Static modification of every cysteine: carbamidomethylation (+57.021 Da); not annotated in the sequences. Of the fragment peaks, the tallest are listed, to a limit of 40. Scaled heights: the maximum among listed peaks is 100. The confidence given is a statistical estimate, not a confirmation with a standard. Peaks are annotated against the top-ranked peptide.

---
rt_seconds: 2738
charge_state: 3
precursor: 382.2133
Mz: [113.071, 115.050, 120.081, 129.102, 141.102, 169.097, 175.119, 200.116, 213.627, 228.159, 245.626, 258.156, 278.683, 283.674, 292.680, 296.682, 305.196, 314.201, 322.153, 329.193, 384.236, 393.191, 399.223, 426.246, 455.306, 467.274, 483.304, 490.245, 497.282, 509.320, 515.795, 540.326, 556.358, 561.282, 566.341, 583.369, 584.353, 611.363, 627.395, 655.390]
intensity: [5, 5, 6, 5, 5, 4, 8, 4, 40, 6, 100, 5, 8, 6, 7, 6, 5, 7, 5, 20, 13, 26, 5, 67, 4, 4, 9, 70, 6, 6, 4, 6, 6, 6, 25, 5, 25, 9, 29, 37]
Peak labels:
y1 +R: 175.12
y2 +M[Oxidation]: 322.15
y3 +A: 393.19
y4 +P: 490.25
y4²⁺: 245.63
y5 +A: 561.28
y9²⁺: 515.80
b2 +GG: 115.05
b4 +LR: 384.24
b5 +V: 483.30
b6 +T: 584.35
b6²⁺: 292.68
b7 +A: 655.39
y2-CH4SO: 258.16
y3-CH4SO: 329.19
y4-CH4SO: 426.25
y4-CH4SO²⁺: 213.63
y5-CH4SO: 497.28
b6-H2O: 566.34
b6-H2O²⁺: 283.67
a5: 455.31
a6: 556.36
a7: 627.40
int. AP-CO: 141.10
int. AP: 169.10
Potential peptides:
1) GGLRVTAPAM[Oxidation]R (0.99)
PTMs: oxidation on M10
Mass error: -0.2 ppm
Matched intensity: 86%
Bond coverage: 8 of 10
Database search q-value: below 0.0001
Neutral mass: 1143.618 Da
Residues whose order the peaks leave open: L3-R4

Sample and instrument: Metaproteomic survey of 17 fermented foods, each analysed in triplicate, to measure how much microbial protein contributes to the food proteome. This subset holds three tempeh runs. Conditions of this sample: material: tempeh; extract: SDS lysate, S-Trap tryptic peptides. Enzyme: trypsin. The instrument in this experiment was Orbitrap Exploris 480; ions were fragmented by HCD.